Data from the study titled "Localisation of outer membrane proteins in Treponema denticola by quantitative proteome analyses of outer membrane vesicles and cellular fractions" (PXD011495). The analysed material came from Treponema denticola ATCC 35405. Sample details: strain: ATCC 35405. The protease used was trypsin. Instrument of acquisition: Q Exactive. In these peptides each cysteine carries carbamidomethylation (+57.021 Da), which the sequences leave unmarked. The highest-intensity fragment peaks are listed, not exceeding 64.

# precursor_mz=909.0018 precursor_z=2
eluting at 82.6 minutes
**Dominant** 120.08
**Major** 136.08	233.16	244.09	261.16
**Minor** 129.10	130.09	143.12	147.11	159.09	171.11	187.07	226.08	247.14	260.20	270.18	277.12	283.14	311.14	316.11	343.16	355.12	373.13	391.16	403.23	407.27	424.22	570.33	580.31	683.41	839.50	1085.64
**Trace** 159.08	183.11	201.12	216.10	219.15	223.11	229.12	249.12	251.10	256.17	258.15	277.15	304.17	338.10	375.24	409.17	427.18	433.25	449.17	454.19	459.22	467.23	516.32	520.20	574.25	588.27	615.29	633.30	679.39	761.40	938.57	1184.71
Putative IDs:
1. LFENEVFVGVIYFLK - 99%
Modified residues: none; Calculated mass: 1815.9811 Da; Mass error: +4.4 ppm; Bond coverage: 10 of 14; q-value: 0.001; Species: Treponema denticola; Order not fixed by the main ion series: L1-F2, E3-E5, G9-V10
Interpreted peaks: y1+ +K 147.11; y2+ +L 260.20; y3+ +F 407.27; y4+ +Y 570.33; y5+ +I 683.41; y7+ +GV 839.50; y8+ +V 938.57; y9+ +F 1085.64; y10+ +V 1184.71; b2+ +LF 261.16; y1-H2O+ 129.10; y1-NH3+ 130.09; a2+ 233.16; int(EV-CO) 201.12; int(EN-CO) 216.10; int(VF-CO) 219.15; int(EN-H2O) 226.08; int(EV) 229.12; int(EN) 244.09; int(VF) 247.14; int(FE-CO) 249.12; int(VGV) 256.17; int(GVI) 270.18; int(FE) 277.12; int(IY) 277.15; int(YF-CO) 283.14; int(FVG) 304.17; int(YF) 311.14; int(NEV) 343.16; int(ENE-H2O) 355.12; int(ENE) 373.13; int(FEN) 391.16; int(VFVG) 403.23; int(IYF) 424.22; int(GVIY) 433.25; int(FENE) 520.20; imm(F) 120.08; imm(Y) 136.08